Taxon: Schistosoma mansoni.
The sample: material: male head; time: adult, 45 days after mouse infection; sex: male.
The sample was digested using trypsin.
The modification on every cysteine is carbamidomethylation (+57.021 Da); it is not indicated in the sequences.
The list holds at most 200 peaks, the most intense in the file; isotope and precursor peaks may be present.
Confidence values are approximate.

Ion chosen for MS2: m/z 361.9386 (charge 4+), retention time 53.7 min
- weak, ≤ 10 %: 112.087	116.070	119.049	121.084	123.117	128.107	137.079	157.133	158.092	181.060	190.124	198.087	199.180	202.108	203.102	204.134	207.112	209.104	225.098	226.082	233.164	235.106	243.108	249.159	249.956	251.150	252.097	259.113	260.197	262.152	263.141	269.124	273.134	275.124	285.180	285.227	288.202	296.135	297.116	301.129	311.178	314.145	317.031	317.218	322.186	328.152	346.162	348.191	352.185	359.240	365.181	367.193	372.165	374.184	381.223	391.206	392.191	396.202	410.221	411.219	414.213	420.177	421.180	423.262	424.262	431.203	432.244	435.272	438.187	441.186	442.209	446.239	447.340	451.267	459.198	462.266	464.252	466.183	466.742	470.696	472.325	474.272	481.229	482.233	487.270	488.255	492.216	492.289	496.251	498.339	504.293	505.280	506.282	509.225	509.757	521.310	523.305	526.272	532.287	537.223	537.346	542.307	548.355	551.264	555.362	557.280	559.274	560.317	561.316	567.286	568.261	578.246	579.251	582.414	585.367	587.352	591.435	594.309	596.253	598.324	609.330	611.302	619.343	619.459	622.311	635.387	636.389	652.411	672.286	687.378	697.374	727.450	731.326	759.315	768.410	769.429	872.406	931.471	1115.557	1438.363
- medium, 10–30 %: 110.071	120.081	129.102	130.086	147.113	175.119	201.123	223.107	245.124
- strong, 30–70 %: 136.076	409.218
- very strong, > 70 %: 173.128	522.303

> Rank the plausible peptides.
QNALSYAHHYLK - high

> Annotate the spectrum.
110.07 -> immonium H, 129.10 -> y1-18, 130.09 -> y1-17, 136.08 -> immonium Y, 137.08 -> immonium Y iso1, 147.11 -> y1, 225.10 -> b2-18, 226.08 -> b2-17, 243.11 -> b2, 260.20 -> y2, 296.14 -> b3-18, 297.12 -> b3-17, 314.15 -> b3, 346.16 -> internal AHH, 372.17 -> internal YAH, 409.22 -> b4-18, 410.22 -> b4-18 iso1, 414.21 -> internal HYL, 423.26 -> y3, 424.26 -> y3 iso1, 438.19 -> internal HHY, 459.20 -> internal SYAH, 496.25 -> b5-18, 509.23 -> internal YAHH, 509.76 -> y8^2, 542.31 -> y4-18, 560.32 -> y4, 561.32 -> y4 iso1, 697.37 -> y5, 731.33 -> b7-17, 768.41 -> y6, 931.47 -> y7

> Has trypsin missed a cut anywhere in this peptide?
No, none.

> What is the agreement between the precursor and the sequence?
Error in ppm: -0.4 (calculated m/z 361.9388).

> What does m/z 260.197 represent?
m/z 260.197 is due to y2, that is, the last 2 residues (LK), charge 1+.